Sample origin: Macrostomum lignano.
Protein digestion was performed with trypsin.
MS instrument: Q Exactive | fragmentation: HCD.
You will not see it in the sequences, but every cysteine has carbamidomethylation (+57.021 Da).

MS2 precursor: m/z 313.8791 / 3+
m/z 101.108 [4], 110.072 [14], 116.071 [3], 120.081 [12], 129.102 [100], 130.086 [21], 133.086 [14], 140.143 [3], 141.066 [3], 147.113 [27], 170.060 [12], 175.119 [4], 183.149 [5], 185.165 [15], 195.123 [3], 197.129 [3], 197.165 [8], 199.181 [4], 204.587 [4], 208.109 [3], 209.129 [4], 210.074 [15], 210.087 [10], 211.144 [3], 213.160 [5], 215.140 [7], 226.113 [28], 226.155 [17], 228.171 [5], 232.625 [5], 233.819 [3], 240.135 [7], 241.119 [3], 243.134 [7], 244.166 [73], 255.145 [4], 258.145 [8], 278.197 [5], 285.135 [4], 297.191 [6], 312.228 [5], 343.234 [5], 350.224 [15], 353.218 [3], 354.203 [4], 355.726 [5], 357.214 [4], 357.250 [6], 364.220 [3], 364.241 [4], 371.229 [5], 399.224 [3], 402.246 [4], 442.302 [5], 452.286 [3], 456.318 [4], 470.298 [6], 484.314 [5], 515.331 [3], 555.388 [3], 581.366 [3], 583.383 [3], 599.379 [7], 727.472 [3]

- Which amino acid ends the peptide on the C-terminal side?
  Lysine, written K.

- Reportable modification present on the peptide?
  Negative.

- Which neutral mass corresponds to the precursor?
  Neutral mass = 3 × (m/z − 1.00728) = 938.615 Da.

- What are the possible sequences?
  LVKELLPK - secure, 99%

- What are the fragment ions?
  imm. K 101.108
y1-H2O 129.102
y1-NH3 130.086
y1 147.113
a2 185.165
b2 213.160
y2-H2O 226.155
y2 244.166
int(KEL-H2O) 353.218
y6-NH3^2 355.726
int(VKE) 357.214
y3 357.250
y6^2 364.241
int(KEL) 371.229
a4 442.302
b4-H2O 452.286
b4 470.298
int(KELL) 484.314
a5 555.388
y5-H2O 581.366
b5 583.383
y5 599.379
y6 727.472

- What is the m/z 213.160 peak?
  At m/z 213.160 the ion is b2, which denotes the first 2 residues (LV), charge 1+.